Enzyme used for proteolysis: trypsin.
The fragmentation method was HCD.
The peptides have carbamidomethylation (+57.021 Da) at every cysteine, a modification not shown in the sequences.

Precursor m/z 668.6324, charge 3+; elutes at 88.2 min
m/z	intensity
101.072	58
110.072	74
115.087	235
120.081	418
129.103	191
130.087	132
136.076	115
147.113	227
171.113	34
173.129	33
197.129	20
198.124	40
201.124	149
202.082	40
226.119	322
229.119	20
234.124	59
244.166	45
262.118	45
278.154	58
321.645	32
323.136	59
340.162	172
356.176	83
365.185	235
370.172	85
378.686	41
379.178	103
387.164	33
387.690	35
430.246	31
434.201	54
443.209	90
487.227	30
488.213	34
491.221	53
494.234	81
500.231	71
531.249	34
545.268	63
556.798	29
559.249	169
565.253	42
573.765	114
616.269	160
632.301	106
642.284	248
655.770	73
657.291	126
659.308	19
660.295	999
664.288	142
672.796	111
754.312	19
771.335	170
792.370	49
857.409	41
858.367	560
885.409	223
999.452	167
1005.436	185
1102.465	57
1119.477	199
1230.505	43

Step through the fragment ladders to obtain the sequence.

The 3+ precursor at m/z 668.6324 corresponds to a neutral mass of 2002.875 Da.

y ladder from the C-terminus, baseline water + proton = 19.018:
y1 147.113: +128.095 = K
y2 278.154: +131.041 = M
y3 365.185: +87.031 = S
y4 494.234: +129.049 = E
y5 657.291: +163.057 = Y
y6 771.335: +114.044 = N
y7 858.367: +87.032 = S
y8 1005.436: +147.069 = F
y9 1119.477: +114.041 = N
From the final y ion to the full peptide (MH+): 884.41 = unidentified residues

b-ion series, N-terminus onward, starting at 1.007 (a proton):
b? 387.164: +386.157 = unidentified residues
b? 488.213: +101.049 = T
b? 559.249: +71.036 = A
b? 660.295: +101.046 = T
b? 885.409: +225.114 = perhaps P + Q (order unknown)
b? 999.452: +114.043 = N

So far the sequence reads [386.157]TAT[225.114]NFSNYESMK, with masses in place of the unread parts.

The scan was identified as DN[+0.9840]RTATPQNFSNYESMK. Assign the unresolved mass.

DN[+0.9840]R weighs 386.155, for the gap of 386.157.
PQ weighs 225.111, for the gap of 225.114.
Its calculated mass is 2002.869 Da, and the precursor gives 2002.875.

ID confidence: 0.99
Fragment assignments: 101.072 -> immonium Q, 120.081 -> immonium F, 129.103 -> y1-H2O, 130.087 -> y1-NH3, 136.076 -> immonium Y, 147.113 -> y1, 198.124 -> int(PQ-CO), 202.082 -> int(SN), 226.119 -> int(PQ), 234.124 -> int(NF-CO), 262.118 -> int(NF), 278.154 -> y2, 321.645 -> b6-H2O++, 340.162 -> int(PQN), 365.185 -> y3, 370.172 -> b7-H2O++, 379.178 -> b7++, 387.164 -> b3, 434.201 -> b8-H2O++, 443.209 -> b8++, 487.227 -> int(PQNF), 488.213 -> b4, 491.221 -> b9-H2O++, 494.234 -> y4, 500.231 -> b9++, 559.249 -> b5, 565.253 -> b10-NH3++, 573.765 -> b10++, 632.301 -> a6, 642.284 -> b6-H2O, 657.291 -> y5, 660.295 -> b6, 664.288 -> y11-NH3++, 672.796 -> y11++, 754.312 -> y6-NH3, 771.335 -> y6, 857.409 -> a8, 858.367 -> y7, 885.409 -> b8, 999.452 -> b9, 1005.436 -> y8, 1102.465 -> y9-NH3, 1119.477 -> y9, 1230.505 -> y10-NH3